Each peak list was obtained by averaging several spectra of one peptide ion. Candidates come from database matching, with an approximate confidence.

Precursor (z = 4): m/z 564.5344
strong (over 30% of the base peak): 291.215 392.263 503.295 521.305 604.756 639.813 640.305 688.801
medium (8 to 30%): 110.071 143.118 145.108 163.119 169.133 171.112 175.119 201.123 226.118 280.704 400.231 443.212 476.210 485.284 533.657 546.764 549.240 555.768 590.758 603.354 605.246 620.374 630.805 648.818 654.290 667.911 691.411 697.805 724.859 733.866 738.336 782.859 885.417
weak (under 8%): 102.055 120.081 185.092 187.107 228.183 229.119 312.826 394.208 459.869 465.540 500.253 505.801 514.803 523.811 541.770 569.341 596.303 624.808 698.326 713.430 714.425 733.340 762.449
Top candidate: [iTRAQ4plex]-SEDRPSS[Phospho]PQVSVAAVETK[iTRAQ4plex]
ID confidence: more likely than not
Not ruled out: [iTRAQ4plex]-SEDRPS[Phospho]SPQVSVAAVETK[iTRAQ4plex] [less likely]
From protein: TP53-binding protein 1 (Tp53bp1, P70399); Residues: 262-279; Taxon: Mus musculus
What each peak is for the first candidate:
y2: 392.263
b11-18(2+): 688.801
y3: 521.305
y1: 291.215
y3-18: 503.295
b9(2+): 604.756
b7-98: 885.417
y4: 620.374
b10(2+): 654.290
b12-18(2+): 738.336
b9-98(2+): 555.768
whole tag: 145.108
b7-98(2+): 443.212
internal VA-28: 143.118
b11-98(2+): 648.818
y5: 691.411
b3: 476.210
b13(2+): 782.859
internal VE-28: 201.123
b13-98(2+): 733.866
b11(2+): 697.805
internal VA: 171.112
internal PQ: 226.118
y6: 762.449
imm(E): 102.055
internal VE: 229.119
internal VS: 187.107
internal PS: 185.092

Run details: Organism of origin: Mus musculus. MS/MS fragmentation: HCD.